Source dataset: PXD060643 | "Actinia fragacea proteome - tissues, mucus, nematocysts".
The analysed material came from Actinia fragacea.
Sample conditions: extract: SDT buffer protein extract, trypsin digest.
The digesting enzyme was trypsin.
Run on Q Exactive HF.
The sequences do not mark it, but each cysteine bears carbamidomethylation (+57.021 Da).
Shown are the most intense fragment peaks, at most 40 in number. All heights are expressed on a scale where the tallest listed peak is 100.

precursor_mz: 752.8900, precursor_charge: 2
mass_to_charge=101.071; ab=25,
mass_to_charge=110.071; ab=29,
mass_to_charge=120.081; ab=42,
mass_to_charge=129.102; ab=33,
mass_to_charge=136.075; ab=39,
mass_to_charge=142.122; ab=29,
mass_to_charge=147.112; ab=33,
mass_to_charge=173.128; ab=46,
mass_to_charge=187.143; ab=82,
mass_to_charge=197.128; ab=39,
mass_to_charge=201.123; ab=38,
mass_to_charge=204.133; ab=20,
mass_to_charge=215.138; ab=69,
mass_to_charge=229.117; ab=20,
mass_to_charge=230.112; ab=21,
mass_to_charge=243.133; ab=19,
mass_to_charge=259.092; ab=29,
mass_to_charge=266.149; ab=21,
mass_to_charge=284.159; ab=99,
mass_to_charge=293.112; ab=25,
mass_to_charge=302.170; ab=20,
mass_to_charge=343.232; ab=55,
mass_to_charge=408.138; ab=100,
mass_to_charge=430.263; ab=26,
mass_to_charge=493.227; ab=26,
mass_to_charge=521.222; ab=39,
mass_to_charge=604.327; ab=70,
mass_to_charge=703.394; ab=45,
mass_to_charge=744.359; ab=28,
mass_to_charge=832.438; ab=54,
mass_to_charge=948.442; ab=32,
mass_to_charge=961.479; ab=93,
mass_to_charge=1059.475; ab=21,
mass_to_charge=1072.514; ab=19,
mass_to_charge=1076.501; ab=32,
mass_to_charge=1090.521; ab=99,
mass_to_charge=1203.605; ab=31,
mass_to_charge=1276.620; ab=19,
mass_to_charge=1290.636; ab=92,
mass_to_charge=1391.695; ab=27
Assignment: ITSLEEEVSSSPVK [secure, 99%]
Mods: none
Error: -0.9 ppm
Bond coverage: 11 of 13
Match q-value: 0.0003
Protein match: Intraflagellar transport protein 74 homolog (LOC116293061, A0A6P8HMR9)
Measured neutral mass: 1503.765 Da
Order not shown by the fragments: P12-V13
What each peak is: y1-18 = 129.102, y1 = 147.112, internal-SL-28 = 173.128, a2 = 187.143, b2-18 = 197.128, internal-SL = 201.123, b2 = 215.138, internal-EV = 229.117, internal-LE = 243.133, internal-EE = 259.092, b3-18 = 284.159, b3 = 302.170, y3 = 343.232, y4 = 430.263, y6 = 604.327, y7 = 703.394, y8 = 832.438, y9 = 961.479, y10-18 = 1072.514, y10 = 1090.521, y11 = 1203.605, y12 = 1290.636, y13 = 1391.695